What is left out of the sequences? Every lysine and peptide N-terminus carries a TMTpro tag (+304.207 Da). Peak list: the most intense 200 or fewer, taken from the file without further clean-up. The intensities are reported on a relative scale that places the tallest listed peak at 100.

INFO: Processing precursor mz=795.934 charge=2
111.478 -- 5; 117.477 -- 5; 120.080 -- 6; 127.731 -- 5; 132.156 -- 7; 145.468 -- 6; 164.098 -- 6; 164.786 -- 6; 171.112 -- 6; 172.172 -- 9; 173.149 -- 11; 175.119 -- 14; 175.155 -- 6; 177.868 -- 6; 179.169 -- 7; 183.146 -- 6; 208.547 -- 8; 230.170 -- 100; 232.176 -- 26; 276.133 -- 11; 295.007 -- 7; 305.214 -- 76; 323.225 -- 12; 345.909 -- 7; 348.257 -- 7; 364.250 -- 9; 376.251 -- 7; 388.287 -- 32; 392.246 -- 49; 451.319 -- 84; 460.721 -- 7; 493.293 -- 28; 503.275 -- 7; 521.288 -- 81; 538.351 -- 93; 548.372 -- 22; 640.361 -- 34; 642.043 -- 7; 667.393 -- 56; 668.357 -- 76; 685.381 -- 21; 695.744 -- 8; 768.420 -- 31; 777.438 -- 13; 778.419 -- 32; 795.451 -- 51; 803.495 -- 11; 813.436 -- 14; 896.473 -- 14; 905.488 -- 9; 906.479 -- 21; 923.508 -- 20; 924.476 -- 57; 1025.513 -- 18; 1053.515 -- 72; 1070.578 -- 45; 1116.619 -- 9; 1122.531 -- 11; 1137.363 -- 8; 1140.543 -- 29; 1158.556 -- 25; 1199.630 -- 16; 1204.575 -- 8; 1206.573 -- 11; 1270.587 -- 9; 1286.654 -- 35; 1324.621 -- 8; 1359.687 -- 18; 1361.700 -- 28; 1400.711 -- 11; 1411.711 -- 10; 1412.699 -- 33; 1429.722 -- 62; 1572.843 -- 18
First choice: SEFQQESK (0.98)
Explained intensity: 51%
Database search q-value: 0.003
Protein match: Protein FAM76B (Fam76b, Q80XP8)
Location: 45-52
Peak annotations:
y2: 538.351
y1: 451.319
b2: 521.288
intact tag: 305.214
b3: 668.357
b6: 1053.515
b5: 924.476
y3: 667.393
b1: 392.246
y6: 1070.578
a3: 640.361
b7: 1140.543
a2: 493.293
y5: 923.508
y7: 1199.630
a5: 896.473
y4-H2O: 777.438
b7-H2O: 1122.531
int. FQ: 276.133
a1: 364.250
b2-H2O: 503.275
immonium F: 120.080

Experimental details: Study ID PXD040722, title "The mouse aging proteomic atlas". The sample is from Mus musculus. Tissue pulverised in liquid nitrogen; whole-tissue lysate in Laemmli buffer or low-soluble fraction after SDS/water washes; S-Trap trypsin digestion, TMT16plex labelling, high-pH RP fractionation; nano-LC C18 on Orbitrap Fusion Lumos, positive DDA. Experimental condition: strain: C57BL/6J; genotype: wild type; mixed in run: ages 6, 15, 24 and 30 months. Protease used: trypsin. For these measurements the instrument was Orbitrap Fusion Lumos.